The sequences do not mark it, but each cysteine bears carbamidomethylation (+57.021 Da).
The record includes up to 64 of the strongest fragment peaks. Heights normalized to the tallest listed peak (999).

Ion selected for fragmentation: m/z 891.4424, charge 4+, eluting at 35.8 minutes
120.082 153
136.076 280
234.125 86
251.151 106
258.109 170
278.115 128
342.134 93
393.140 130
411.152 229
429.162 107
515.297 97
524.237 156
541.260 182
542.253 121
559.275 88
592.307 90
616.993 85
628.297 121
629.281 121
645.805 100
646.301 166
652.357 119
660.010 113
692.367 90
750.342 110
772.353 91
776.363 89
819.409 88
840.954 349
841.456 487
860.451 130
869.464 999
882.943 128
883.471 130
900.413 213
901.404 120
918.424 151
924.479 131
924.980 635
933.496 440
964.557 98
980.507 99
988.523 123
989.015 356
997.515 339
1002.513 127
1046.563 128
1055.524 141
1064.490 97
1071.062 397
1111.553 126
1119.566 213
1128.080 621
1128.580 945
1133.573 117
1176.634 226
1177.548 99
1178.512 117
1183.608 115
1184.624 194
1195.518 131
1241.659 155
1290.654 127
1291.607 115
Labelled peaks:
  515.297 y4+
  652.357 y5+
  1046.563 y9+
  1183.608 y10+
  592.307 y10++
  692.367 y12++
  840.954 y15++
  869.464 y16++
  933.496 y17++
  997.515 y18++
  1071.062 y19++
  1128.080 y20++
  1184.624 y21++
  1241.659 y22++
  258.109 b2+
  559.275 b5+
  646.301 b6+
  918.424 b9+
  1195.518 b11+
  860.451 y16-H2O++
  924.479 y17-H2O++
  924.980 y17-NH3++
  988.523 y18-H2O++
  989.015 y18-NH3++
  1119.566 y20-NH3++
  342.134 b3-NH3+
  429.162 b4-NH3+
  541.260 b5-H2O+
  542.253 b5-NH3+
  628.297 b6-H2O+
  629.281 b6-NH3+
  772.353 b8-H2O+
  900.413 b9-H2O+
  901.404 b9-NH3+
  1178.512 b11-NH3+
  251.151 internal LH
  278.115 internal YN
  120.082 imm. F
  136.076 imm. Y
  841.456 y15++ M+1
  1128.580 y20++ M+1
Putative IDs: {"QETSLSGSQYNINFQQGPSISLHSGLHHRPDK": "99%"}
Elemental formula: C153H236N48O51
Matched intensity: 78%
Protein's organism: Homo sapiens
Precursor neutral mass: 3561.740 Da
Order not shown by the fragments: Q1-E2, T3-L5, G7-Q9, P18-I20, S21-L22, S24-H27, R29-K32

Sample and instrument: The sample was obtained from Homo sapiens. Digestion protease: trypsin. Frag. method: HCD.